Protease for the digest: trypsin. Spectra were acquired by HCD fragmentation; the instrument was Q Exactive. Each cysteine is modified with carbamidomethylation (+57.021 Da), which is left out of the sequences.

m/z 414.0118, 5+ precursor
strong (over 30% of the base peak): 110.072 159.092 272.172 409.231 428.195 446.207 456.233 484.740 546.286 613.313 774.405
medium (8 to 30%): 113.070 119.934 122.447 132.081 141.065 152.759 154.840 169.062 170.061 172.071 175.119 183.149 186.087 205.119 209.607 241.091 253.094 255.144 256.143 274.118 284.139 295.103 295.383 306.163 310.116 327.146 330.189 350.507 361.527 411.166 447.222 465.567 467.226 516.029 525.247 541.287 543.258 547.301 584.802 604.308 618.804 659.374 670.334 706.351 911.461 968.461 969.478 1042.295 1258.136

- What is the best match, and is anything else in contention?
  WSATPIANGSLGHDIHHPR
Estimated confidence: high
Next best: nothing close

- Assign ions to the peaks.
  immonium H (110.072); immonium W (159.092); internal NG (172.071); y(1) (175.119); internal AN (186.087); y(3)²⁺ (205.119); internal HD (253.094); y(2)-NH3 (255.144); y(2) (272.172); b(2) (274.118); internal GHD (310.116); b(3)-H2O (327.146); y(5)²⁺ (330.189); y(3) (409.231); b(4)-H2O (428.195); b(4) (446.207); y(12)³⁺ (447.222); y(7)²⁺ (456.233); y(8)²⁺ (484.740); b(5)-H2O (525.247); y(9)²⁺ (541.287); b(5) (543.258); y(4) (546.286); y(10)²⁺ (584.802); y(11)-H2O²⁺ (604.308); y(11)²⁺ (613.313); y(5) (659.374); y(12)²⁺ (670.334); y(6) (774.405); y(7) (911.461)

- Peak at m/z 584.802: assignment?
  The peak at m/z 584.802 is y(10)²⁺: the last 10 residues (SLGHDIHHPR), charge 2+.

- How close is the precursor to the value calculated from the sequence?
  Against the calculated m/z of 414.0121, the error is -0.8 ppm.

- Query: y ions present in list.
  y1, y2, y3, y4, y5, y6, y7, y8, y9, y10, y11 and y12.

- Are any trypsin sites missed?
  It has none.